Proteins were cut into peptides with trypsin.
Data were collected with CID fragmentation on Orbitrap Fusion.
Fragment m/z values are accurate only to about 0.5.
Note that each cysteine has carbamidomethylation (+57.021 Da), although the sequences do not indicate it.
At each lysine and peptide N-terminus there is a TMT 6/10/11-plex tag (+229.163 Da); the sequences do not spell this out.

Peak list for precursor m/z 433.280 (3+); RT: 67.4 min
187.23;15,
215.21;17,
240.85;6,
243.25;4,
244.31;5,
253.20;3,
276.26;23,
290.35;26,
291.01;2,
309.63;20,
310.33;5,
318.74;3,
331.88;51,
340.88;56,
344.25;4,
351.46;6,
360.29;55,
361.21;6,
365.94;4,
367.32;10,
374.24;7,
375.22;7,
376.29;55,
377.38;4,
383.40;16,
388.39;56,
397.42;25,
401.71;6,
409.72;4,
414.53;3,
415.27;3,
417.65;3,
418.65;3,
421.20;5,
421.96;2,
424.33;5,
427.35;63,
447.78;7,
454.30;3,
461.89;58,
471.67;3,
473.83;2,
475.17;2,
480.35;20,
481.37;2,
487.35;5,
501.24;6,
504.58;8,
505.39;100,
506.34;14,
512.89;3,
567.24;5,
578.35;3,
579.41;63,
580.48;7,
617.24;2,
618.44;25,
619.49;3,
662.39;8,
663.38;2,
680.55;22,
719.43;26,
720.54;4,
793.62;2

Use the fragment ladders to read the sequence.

The precursor is at m/z 433.280, its charge is 3+, and its neutral mass is 1296.818 Da.

The y series is read from the C-terminus and starts from water plus a proton (19.018):
y1 376.29: +357.27 = K(+229.16)
y2 505.39: +129.10 = E
y3 618.44: +113.05 = L/I
From the last y ion up to MH+: 679.39 = a gap, not read here

From the N-terminus, the b series, with one proton (1.007) as its origin:
b1 367.32: +366.31 = H with the terminal +229.16
b2 480.35: +113.03 = L/I
b4 680.55: +200.20 = a gap that fits A + E, or L/I + S, or T + V (order open)
b5 793.62: +113.07 = L/I
Gap between the last b ion and the whole peptide (MH+, less water): 486.19 = a gap that fits E + K(+229.16) (order open)

That gives HL(200.20 Da)LEK; these steps do not settle the rest. Any L could be I.

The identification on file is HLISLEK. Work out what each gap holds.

200.20: IS, 200.116 by calculation
The whole peptide comes to 1296.817 Da, against 1296.818 measured.

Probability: 0.95
Identified fragments: 331.88 b4-H2O 2+, 340.88 b4 2+, 367.32 b1, 376.29 y1, 377.38 y1 isotope, 388.39 b5-H2O 2+, 397.42 b5 2+, 427.35 precursor-H2O 3+, 461.89 b6 2+, 480.35 b2, 481.37 b2 isotope, 487.35 y2-H2O, 505.39 y2, 506.34 y2 isotope, 618.44 y3, 619.49 y3 isotope, 662.39 b4-H2O, 663.38 b4-H2O isotope, 680.55 b4, 793.62 b5